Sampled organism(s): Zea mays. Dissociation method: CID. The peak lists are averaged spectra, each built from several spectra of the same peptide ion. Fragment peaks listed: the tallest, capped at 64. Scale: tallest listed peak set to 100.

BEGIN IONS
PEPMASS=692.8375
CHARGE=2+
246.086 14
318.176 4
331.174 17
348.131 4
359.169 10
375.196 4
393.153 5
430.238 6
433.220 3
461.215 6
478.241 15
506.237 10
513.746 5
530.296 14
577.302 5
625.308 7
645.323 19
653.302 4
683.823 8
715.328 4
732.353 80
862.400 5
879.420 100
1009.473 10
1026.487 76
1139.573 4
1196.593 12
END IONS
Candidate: GMGLFFSDNQLR
Conf.: 0.99
Runners-up: none in contention
Modifications: none | Chemical formula: C61H93N17O18S | Matched intensity: 90% | Cleavages seen: 7 of 11 | Residues the ladder does not order: G1-M2, N9-R12
Fragment ions:
| m/z | ion |
|---|---|
| 246.086 | b3+ |
| 318.176 | internal-GLF |
| 331.174 | a4+ |
| 359.169 | b4+ |
| 478.241 | a5+ |
| 506.237 | b5+ |
| 513.746 | y8++ |
| 530.296 | y4+ |
| 625.308 | a6+ |
| 645.323 | y5+ |
| 653.302 | b6+ |
| 683.823 | precursor-H2O++ |
| 715.328 | y6-NH3+ |
| 732.353 | y6+ |
| 862.400 | y7-NH3+ |
| 879.420 | y7+ |
| 1026.487 | y8+ |
| 1139.573 | y9+ |
| 1196.593 | y10+ |